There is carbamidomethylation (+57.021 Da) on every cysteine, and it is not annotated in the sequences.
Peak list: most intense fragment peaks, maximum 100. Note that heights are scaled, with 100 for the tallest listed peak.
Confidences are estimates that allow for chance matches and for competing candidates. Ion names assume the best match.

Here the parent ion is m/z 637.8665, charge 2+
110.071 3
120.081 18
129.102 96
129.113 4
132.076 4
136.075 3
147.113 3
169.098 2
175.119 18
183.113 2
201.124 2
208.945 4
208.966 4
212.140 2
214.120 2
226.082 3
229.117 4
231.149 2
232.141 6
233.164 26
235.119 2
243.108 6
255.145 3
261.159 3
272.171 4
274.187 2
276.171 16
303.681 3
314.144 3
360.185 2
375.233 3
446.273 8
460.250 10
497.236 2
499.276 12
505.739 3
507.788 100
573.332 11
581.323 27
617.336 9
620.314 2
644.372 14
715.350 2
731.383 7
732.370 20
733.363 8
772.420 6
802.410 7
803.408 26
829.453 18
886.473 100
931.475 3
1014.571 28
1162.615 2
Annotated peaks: 175.119 -> y1, 272.171 -> y2, 460.250 -> y4, 573.332 -> y5, 644.372 -> y6, 829.453 -> y8, 886.473 -> y9, 1014.571 -> y10, 507.788 -> y10^2, 581.323 -> y11^2, 261.159 -> b2, 446.273 -> b4, 255.145 -> y2-NH3, 499.276 -> y10-NH3^2, 233.164 -> a2, 183.113 -> int(IS-H2O), 201.124 -> int(IS), 243.108 -> int(GGQ), 276.171 -> int(FK), 314.144 -> int(GGQA), 120.081 -> imm F, 129.113 -> imm R
Sequences that fit:
1. LFKGGQAISTPR (almost certain, 99%)
Modifications: none; Calculated monoisotopic mass: 1273.7143 Da; Precursor mass error: +3.3 ppm; Explained intensity: 64%; Bond coverage: 9 of 11; Observed mass: 1273.718 Da; Residues the ladder does not order: G5-Q6, S9-T10

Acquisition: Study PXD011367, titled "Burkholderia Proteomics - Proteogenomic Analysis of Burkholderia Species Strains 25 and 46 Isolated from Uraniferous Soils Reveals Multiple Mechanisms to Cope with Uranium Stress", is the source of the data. The sample material stems from Burkholderia sp. H5.7(2011). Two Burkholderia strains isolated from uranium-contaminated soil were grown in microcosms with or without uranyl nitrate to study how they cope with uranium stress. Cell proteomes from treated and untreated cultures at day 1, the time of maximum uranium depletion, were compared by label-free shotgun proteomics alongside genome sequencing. The sample: strain: SRS-46; genome: SAMN08567954; material: cells; treatment: uranyl nitrate; dose: 1000 µM uranium; time: 1 day; medium: 4 M medium with 0.04% yeast extract. The proteins were cleaved with trypsin. Data were collected on Q Exactive.